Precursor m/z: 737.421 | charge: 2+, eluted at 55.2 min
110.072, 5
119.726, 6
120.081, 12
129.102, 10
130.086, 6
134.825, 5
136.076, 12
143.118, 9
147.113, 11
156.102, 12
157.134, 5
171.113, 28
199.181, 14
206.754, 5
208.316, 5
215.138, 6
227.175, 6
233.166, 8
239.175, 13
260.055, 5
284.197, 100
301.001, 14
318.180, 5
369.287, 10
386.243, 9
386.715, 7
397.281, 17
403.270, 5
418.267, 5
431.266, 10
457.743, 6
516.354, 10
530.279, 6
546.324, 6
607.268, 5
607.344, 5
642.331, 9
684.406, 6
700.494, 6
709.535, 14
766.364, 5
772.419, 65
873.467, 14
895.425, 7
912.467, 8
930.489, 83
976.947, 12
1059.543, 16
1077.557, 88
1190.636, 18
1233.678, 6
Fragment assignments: y1 (147.113) | y3 (418.267) | y4 (546.324) | y6 (772.419) | y6^2 (386.715) | y7 (873.467) | y8 (930.489) | y9 (1077.557) | y10 (1190.636) | b2 (171.113) | b3 (284.197) | b4 (397.281) | y1-18 (129.102) | y1-17 (130.086) | y9-18 (1059.543) | y9-18^2 (530.279) | b7-18 (684.406) | a2 (143.118) | a4 (369.287) | int. IL-28 (199.181) | int. IL (227.175) | int. LFG (318.180) | int. LLFG (431.266) | imm F (120.081)
Suggested sequence: GILLFGTPEQK[+72.0211]AK
Confidence: 90%
Share of listed intensity explained: 73%; Backbone bonds with an ion: 9 of 12; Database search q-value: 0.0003; Neutral mass: 1472.827 Da; Stretches of unproven order: G1-I2, P8-E9, K11-A12

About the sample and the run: This sample is of Frankliniella sp. BIOUG14947-G11 origin. Sample details: material: whole insect; extract: anti-lactyllysine immunoaffinity enrichment. The sample was digested using trypsin. Setup: Q Exactive HF, HCD.